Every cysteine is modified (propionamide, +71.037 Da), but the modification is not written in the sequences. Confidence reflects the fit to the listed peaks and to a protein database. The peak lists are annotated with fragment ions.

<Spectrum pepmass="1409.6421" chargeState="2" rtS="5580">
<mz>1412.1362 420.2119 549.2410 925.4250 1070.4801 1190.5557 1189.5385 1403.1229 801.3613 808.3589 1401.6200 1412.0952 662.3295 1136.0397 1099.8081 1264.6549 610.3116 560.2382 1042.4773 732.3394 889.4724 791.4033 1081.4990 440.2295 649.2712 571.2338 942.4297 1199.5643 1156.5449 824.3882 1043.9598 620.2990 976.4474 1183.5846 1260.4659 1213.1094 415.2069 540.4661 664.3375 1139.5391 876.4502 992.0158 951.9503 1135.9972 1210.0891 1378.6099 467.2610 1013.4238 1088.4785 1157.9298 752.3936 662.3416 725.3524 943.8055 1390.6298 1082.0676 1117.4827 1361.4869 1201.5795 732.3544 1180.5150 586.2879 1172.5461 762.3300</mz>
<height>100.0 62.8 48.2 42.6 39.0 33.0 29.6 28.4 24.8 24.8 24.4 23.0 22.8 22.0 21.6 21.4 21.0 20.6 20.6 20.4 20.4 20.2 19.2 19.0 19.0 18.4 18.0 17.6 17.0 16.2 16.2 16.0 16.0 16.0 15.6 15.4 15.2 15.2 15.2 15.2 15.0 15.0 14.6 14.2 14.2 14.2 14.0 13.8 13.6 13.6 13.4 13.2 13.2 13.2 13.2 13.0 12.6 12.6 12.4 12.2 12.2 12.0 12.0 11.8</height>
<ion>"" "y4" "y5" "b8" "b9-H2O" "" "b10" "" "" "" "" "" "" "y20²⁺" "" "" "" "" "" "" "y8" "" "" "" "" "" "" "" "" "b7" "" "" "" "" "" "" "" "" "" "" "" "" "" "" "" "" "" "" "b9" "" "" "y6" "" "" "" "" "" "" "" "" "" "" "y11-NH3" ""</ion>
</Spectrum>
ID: N(deam)GEVFYLTYTPEDVEGNVQLETGDK
How sure: 60%
Lower-ranked matches: none found

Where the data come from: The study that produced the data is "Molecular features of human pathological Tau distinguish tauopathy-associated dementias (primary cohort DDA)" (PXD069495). The sample was sourced from Homo sapiens. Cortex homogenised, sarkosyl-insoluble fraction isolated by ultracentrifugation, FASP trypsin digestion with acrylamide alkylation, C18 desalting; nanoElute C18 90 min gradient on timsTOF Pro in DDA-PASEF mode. Sample conditions: material: cerebral cortex; clinical group: chronic traumatic encephalopathy; extract: sarkosyl-insoluble fraction. Protein cleavage by trypsin. Instrument: timsTOF Pro.